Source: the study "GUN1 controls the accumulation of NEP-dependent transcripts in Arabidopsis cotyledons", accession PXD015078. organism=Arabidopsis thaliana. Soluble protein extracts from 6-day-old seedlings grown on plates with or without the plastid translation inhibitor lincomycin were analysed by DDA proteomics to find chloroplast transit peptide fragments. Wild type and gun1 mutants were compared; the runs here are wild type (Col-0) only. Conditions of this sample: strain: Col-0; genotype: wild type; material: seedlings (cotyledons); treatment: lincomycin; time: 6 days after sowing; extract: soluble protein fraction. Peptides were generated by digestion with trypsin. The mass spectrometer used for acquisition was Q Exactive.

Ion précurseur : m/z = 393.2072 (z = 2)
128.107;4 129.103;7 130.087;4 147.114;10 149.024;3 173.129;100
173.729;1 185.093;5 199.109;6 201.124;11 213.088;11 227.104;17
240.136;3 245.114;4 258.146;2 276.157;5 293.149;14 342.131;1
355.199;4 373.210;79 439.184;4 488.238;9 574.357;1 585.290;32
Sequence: SLPDPEK
Posterior probability: 99%
Molecular formula: C34H56N8O13; Intensity explained: 95%; Bond coverage: 5 of 6; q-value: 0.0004; Measured neutral mass: 784.400 Da; Residues whose order the peaks leave open: S1-L2
Peak assignments:
* 129.10 = y1-H2O
* 130.09 = y1-NH3
* 147.11 = y1
* 173.13 = a2
* 185.09 = int PD-CO
* 199.11 = int PE-CO
* 201.12 = b2
* 213.09 = int PD
* 227.10 = int PE
* 258.15 = y2-H2O
* 276.16 = y2
* 293.15 = y5++
* 342.13 = int DPE
* 355.20 = y3-H2O
* 373.21 = y3
* 439.18 = int PDPE
* 488.24 = y4
* 585.29 = y5